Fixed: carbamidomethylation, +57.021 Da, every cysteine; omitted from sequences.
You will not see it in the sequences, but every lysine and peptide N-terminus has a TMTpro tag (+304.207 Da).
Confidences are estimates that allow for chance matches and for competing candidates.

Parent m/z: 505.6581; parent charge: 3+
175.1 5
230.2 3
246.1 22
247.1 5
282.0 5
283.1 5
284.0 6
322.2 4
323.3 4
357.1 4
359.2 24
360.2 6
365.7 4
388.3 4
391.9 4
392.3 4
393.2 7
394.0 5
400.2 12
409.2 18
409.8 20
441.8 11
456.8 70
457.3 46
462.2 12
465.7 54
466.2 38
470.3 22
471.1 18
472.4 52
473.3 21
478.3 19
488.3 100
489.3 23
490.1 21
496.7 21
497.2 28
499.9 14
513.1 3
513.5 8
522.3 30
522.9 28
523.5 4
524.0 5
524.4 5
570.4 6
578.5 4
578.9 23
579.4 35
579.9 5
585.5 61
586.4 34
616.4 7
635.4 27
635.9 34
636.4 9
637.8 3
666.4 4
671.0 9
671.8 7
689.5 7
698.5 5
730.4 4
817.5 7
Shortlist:
* TPLNSLLILAR - very likely
Modifications: only the fixed ones; Calculated mass: 1513.9517 Da; Precursor mass error: +0.5 ppm; Backbone bonds with an ion: 8 of 10; Organism: Streptomyces formicae; Stretches of unproven order: T1-L3
Fragment matches: 175.1 -> y1 +R, 246.1 -> y2 +A, 359.2 -> y3 +L, 472.4 -> y4 +I, 585.5 -> y5 +L, 698.5 -> y6 +L, 616.4 -> b3 +TPL, 730.4 -> b4 +N, 817.5 -> b5 +S, 409.2 -> b5²⁺, 465.7 -> b6²⁺ +L, 522.3 -> b7²⁺ +L, 578.9 -> b8²⁺ +I, 635.4 -> b9²⁺ +L, 671.0 -> b10²⁺ +A, 400.2 -> b5-H2O²⁺, 456.8 -> b6-H2O²⁺, 499.9 -> p-H2O³⁺, 360.2 -> y3+i, 473.3 -> y4+i

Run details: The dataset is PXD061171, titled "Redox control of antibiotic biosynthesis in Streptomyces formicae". Sample origin: Streptomyces formicae. Recorded for this sample: material: whole-cell biomass; medium: SFM agar; time: 5 days growth. The peptides result from digestion with trypsin. The measurements used Orbitrap Eclipse as the mass spectrometer and CID for fragmentation. Fragment m/z values are accurate only to about 0.5.